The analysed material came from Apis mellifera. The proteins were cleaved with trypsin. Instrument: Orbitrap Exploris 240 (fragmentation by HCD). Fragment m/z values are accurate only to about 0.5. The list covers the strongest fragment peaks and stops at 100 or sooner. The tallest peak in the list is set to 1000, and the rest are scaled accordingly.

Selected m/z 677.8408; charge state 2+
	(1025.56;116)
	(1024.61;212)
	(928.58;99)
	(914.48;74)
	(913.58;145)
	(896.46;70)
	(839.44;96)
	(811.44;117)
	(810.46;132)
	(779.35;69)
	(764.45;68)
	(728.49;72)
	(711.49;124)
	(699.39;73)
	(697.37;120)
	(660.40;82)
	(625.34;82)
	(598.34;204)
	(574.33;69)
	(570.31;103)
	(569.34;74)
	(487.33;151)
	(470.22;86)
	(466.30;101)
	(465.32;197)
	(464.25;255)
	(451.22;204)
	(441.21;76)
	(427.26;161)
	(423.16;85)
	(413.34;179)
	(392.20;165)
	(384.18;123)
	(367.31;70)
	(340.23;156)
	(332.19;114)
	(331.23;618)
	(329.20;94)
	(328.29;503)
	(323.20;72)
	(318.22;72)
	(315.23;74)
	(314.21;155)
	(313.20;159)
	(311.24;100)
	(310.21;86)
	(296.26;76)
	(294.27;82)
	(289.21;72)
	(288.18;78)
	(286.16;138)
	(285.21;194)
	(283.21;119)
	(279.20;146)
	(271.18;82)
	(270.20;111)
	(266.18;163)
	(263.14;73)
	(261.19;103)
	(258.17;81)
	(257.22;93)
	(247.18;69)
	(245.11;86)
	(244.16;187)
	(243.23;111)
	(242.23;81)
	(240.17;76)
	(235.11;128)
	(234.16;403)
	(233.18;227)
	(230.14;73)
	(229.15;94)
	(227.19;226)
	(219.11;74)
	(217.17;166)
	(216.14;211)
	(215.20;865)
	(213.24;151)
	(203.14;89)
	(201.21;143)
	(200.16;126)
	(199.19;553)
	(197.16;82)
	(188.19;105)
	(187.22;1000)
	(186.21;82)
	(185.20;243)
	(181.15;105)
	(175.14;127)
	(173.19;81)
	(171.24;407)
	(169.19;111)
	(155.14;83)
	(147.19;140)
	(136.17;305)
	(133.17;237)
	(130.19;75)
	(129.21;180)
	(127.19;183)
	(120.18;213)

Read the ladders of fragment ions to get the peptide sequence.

The neutral mass calculated from the precursor m/z 677.8408 and charge 2+ is 1353.667 Da.

y ladder (C-terminus first), start = water + proton (19.018):
y1 133.17: +114.15 = N
y2 234.16: +100.99 = T
y3 331.23: +97.07 = P
y? 928.58: +597.35 = an open gap
MH+ minus the last y ion: 426.09 = an open gap

b fragments, read from the N-terminus, starting with one proton (1.007):
b2 215.20: +214.19 = a gap consistent with D + V, or L/I + T
b3 328.29: +113.09 = L/I
b4 427.26: +98.97 = V
b5 574.33: +147.07 = F
b6 711.49: +137.16 = H
b7 839.44: +127.95 = K/Q
b8 896.46: +57.02 = G
b9 1024.61: +128.15 = K/Q
(MH+ - H2O) less the final b ion: 312.05 = perhaps R + R

From these steps alone: {214.19}LVFH(K/Q)G(K/Q)PTN. L = Leu or Ile.

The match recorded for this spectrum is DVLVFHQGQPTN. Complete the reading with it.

DV weighs 214.095, for the gap of 214.19.
The peptide's calculated mass is 1353.668 Da.

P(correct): 99%
Annotation:
- 120.18: immonium F
- 133.17: y1
- 187.22: a2
- 197.16: b2-H2O
- 215.20: b2
- 234.16: y2
- 310.21: b3-H2O
- 313.20: y3-H2O
- 328.29: b3
- 331.23: y3
- 427.26: b4
- 441.21: y4-H2O
- 574.33: b5
- 711.49: b6
- 764.45: y7-NH3
- 839.44: b7
- 896.46: b8
- 928.58: y8
- 1024.61: b9
- 1025.56: b9 isotope